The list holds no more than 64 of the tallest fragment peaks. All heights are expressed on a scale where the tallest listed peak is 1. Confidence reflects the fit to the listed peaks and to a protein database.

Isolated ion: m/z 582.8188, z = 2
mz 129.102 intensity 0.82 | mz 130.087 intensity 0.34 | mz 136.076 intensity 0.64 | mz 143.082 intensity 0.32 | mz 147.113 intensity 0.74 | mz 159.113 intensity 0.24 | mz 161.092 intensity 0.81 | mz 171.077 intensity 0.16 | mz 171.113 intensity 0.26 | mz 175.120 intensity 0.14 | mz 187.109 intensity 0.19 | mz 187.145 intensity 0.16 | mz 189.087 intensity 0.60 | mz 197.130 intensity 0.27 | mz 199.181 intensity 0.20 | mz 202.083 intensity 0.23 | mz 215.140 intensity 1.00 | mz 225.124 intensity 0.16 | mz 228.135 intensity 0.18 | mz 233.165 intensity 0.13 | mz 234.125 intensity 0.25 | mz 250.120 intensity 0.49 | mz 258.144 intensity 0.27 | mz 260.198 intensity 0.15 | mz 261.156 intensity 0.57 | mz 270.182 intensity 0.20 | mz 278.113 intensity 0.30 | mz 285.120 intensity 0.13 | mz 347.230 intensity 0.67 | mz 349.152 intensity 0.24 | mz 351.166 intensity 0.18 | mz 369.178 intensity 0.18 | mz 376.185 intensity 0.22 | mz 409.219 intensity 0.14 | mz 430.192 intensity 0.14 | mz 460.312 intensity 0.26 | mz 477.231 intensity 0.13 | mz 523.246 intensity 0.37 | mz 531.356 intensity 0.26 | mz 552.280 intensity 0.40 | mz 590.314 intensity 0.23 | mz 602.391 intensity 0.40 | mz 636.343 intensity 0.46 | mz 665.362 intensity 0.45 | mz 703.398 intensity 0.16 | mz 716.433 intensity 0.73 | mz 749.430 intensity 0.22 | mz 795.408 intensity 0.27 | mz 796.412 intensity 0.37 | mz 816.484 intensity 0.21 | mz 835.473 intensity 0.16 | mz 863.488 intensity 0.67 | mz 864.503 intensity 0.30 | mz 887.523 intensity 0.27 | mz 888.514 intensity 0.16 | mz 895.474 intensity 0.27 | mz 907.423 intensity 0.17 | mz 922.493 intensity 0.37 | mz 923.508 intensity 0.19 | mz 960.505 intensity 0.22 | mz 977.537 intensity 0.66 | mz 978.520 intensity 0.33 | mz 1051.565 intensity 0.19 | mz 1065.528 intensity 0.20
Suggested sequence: NYALIINSEK (prob. 99%)
Modifications: none | Calculated mass: 1163.6186 Da | Error: +3.8 ppm | Bond coverage: 6 of 9 | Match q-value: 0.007 | Precursor neutral mass: 1163.623 Da
Ion assignments: 129.10 = y1-H2O, 147.11 = y1, 136.08 = immonium Y, 250.12 = a2, 130.09 = y1-NH3, 278.11 = b2, 887.52 = y8, 258.14 = y2-H2O, 349.15 = b3, 590.31 = y5, 816.48 = y7, 703.40 = y6, 477.23 = y4

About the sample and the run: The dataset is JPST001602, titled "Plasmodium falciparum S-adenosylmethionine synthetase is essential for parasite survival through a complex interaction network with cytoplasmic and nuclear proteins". The sample: organism: Plasmodium falciparum; strain: NF54; extract: streptavidin pull-down of biotinylated proteins; method: nanoLC-MS/MS Orbitrap Exploris 480 DDA positive mode. Digest: trypsin. The method of fragmentation was HCD.